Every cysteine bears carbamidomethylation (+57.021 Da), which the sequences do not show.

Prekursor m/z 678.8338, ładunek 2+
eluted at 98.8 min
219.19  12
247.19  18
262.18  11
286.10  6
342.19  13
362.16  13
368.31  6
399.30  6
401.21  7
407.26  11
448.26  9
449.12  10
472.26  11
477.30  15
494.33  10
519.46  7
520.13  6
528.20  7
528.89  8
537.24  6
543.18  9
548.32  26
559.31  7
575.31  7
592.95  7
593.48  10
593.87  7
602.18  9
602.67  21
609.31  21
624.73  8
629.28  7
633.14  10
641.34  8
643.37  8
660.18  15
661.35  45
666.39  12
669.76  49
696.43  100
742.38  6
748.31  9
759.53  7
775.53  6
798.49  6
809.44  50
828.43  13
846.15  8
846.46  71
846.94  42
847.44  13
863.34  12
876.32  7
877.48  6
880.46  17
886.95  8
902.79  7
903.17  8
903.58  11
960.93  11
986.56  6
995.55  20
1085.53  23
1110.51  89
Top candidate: VFDDAISDSIFK
Conf.: secure
Mods: none
Chemical formula: C62H93N13O21
Calculated mass: 1355.6609 Da
Precursor mass error: -5.8 ppm
Share of listed intensity explained: 53%
Cleavages seen: 9 of 11
Organism: Prymnesium parvum
Residues whose order the peaks leave open: I10-K12
Fragment assignments:
y6	696.43
y10	1110.51
y7	809.44
precursor-H2O++	669.76
b6	661.35
b5	548.32
y5	609.31
y9	995.55
b2	247.19
y8	880.46
b4 or y4-NH3	477.30
b3	362.16
a2	219.19
b8	863.34
y3	407.26
a4	449.12
y4	494.33
b7	748.31
b6-H2O	643.37
y11++	629.28

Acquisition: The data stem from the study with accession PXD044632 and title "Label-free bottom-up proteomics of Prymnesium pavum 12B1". Organism of origin: Prymnesium parvum. Recorded for this sample: strain: 12B1; material: lyophilized cell pellet; extract: tryptic peptides (urea/SDS lysate). Enzyme used for proteolysis: trypsin. Setup: Orbitrap Fusion, CID. The fragment scans are low resolution (about ±0.5 m/z).